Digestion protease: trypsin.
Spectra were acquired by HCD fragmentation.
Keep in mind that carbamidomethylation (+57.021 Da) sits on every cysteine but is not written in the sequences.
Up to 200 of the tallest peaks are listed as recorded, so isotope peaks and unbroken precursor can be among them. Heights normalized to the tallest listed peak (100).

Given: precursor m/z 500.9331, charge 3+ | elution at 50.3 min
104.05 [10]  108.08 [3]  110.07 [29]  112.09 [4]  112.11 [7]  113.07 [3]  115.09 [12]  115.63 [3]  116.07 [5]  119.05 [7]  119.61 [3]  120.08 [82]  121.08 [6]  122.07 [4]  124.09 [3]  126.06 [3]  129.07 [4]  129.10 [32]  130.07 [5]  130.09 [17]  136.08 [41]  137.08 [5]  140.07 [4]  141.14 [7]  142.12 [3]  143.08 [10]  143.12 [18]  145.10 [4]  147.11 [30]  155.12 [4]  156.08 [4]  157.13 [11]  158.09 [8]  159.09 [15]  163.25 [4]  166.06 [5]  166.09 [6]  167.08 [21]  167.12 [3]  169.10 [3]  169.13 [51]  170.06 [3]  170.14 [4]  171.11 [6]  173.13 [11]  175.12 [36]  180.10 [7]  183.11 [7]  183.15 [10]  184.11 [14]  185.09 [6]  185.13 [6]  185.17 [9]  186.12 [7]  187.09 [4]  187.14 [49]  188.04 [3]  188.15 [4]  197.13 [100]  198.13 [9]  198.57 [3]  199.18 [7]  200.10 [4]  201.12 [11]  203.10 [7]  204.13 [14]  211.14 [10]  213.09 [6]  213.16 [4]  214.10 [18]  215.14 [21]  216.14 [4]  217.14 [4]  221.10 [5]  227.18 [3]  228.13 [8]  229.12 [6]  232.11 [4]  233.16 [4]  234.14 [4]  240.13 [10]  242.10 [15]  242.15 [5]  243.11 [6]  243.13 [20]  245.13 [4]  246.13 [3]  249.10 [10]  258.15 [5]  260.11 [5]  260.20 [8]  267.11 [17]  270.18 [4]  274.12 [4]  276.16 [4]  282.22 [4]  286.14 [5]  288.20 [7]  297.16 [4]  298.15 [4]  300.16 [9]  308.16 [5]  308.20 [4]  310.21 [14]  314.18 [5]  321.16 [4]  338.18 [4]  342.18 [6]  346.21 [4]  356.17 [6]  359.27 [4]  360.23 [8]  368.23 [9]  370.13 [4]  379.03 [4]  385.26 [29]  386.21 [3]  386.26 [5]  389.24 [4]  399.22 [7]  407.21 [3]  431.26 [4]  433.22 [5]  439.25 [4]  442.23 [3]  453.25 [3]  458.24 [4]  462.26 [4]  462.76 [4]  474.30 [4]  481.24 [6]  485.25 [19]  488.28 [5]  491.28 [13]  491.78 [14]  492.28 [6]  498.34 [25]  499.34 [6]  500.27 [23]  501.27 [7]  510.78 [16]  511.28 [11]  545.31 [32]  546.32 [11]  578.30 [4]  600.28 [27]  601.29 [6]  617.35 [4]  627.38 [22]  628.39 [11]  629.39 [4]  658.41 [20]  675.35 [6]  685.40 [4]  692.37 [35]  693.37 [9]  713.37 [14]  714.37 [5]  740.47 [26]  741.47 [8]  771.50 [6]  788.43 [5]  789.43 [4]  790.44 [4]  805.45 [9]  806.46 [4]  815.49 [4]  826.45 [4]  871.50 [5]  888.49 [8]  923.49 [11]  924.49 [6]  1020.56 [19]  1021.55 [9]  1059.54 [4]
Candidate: TIEHPPIIDFYR
Reliability: 99%
Formula: C71H105N17O19 | Calculated monoisotopic mass: 1499.7773 Da | Precursor error: +0.1 ppm | Share of listed intensity explained: 35% | Neutral mass: 1499.777 Da | Residues the ladder does not order: T1-I2, E3-H4
Marked peaks:
197.13  b2-H2O
120.08  F immonium
187.14  a2
136.08  Y immonium
175.12  y1
110.07  H immonium
600.28  y4
215.14  b2
243.13  y3^2
1020.56  y8
485.25  y3
510.78  y8^2
713.37  y5
923.49  y7
511.28  y8^2+i
1021.55  y8+i
198.13  b2-H2O+i
158.09  y1-NH3
601.29  y4+i
481.24  b4
675.35  b6
121.08  F immonium+i
924.49  y7+i
788.43  b7
137.08  Y immonium+i
321.16  y2-NH3
232.11  b4-H2O^2
188.15  a2+i
462.26  y7^2
439.25  int. PIID
578.30  b5
338.18  y2
112.09  R-NH3 immonium
826.45  y6
789.43  b7+i
308.20  int. PPI
462.76  y7^2+i
216.14  b2+i
453.25  y7-H2O^2